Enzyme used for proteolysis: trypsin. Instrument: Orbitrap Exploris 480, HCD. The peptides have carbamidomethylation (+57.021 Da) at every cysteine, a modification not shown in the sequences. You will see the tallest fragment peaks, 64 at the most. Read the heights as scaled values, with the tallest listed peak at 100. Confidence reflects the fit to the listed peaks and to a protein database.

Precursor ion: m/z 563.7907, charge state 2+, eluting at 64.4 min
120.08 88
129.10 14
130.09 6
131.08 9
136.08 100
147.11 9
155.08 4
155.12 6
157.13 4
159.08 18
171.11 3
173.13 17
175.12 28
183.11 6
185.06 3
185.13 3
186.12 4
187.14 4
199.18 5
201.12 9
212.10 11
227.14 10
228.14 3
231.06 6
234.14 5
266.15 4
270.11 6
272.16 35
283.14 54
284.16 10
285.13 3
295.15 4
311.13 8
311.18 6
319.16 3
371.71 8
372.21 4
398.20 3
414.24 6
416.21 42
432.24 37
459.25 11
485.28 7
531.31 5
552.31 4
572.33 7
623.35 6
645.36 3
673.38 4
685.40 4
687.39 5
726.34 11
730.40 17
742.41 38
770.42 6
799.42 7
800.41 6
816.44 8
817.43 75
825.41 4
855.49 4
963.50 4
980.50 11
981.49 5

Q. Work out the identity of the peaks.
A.
m/z 147.11: y(1)
m/z 319.16: y(3)
m/z 416.21: y(4)
m/z 726.34: y(6)
m/z 825.41: y(7)
m/z 201.12: b(2)
m/z 129.10: y(1)-18
m/z 130.09: y(1)-17
m/z 398.20: y(4)-18
m/z 183.11: b(2)-18
m/z 284.16: b(3)-18
m/z 173.13: a(2)
m/z 270.11: internal PGD
m/z 120.08: imm(F)
m/z 136.08: imm(Y)

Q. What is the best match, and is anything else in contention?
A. LSTVYFPGDK
Match probability: 99%
Probably co-isolated: SALLPNVPTSK [z=2] - b(2) 159.08, y(2) 234.14, b(3) 272.16, y(4) 432.24, y(5) 531.31, y(6) 645.36, y(7) 742.41, y(8) 855.49